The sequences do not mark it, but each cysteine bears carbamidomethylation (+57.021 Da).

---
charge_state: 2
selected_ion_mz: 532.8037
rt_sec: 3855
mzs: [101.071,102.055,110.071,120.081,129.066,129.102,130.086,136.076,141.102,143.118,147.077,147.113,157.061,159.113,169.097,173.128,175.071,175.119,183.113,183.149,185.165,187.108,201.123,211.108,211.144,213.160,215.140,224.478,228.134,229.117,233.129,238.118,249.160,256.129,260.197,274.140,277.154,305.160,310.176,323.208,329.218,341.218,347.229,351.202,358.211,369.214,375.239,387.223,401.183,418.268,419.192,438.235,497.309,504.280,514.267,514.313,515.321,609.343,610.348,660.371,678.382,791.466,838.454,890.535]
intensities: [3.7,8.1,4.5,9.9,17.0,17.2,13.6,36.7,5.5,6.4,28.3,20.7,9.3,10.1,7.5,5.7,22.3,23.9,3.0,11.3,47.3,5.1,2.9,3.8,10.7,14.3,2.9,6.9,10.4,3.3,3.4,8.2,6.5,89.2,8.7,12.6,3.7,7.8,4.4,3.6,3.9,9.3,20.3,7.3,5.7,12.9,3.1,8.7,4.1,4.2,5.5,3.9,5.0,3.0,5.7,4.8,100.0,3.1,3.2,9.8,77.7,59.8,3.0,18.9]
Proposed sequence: SSVLYPASLK 0.99
PTMs: none
Molecular formula: C49H81N11O15
Precursor mass error: +1.4 ppm
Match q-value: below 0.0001
Order not fixed by the main ion series: none
Peak annotations:
y5	515.321
b3-H2O	256.129
y6	678.382
y7	791.466
internal-VL-CO	185.165
imm(Y)	136.076
a2	147.077
b2	175.071
y1	147.113
y3	347.229
y8	890.535
y1-H2O	129.102
internal-VL	213.160
y1-NH3	130.086
b4-H2O	369.214
b3	274.140
internal-SV-CO	159.113
y6-H2O	660.371
b2-H2O	157.061
y2	260.197
b4	387.223
internal-PA	169.097
y5-H2O++	249.160
internal-SL-CO	173.128
internal-YPAS	419.192
internal-PA-CO	141.102
internal-SV	187.108
y5-H2O	497.309
y4	418.268
y3-H2O	329.218
internal-LY	277.154
internal-SL-H2O	183.113
internal-SL	201.123

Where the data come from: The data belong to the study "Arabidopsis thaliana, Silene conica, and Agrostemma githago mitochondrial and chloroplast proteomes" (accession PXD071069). Sample details: organism: Arabidopsis thaliana; strain: Col-0; material: purified chloroplasts from rosette leaves; time: about 9 weeks after sowing; medium: potting mix, short day (10 h light); extract: PreOmics iST lysis, S-trap tryptic digest. The sample was digested using trypsin. Run on Q Exactive HF, fragmented with HCD.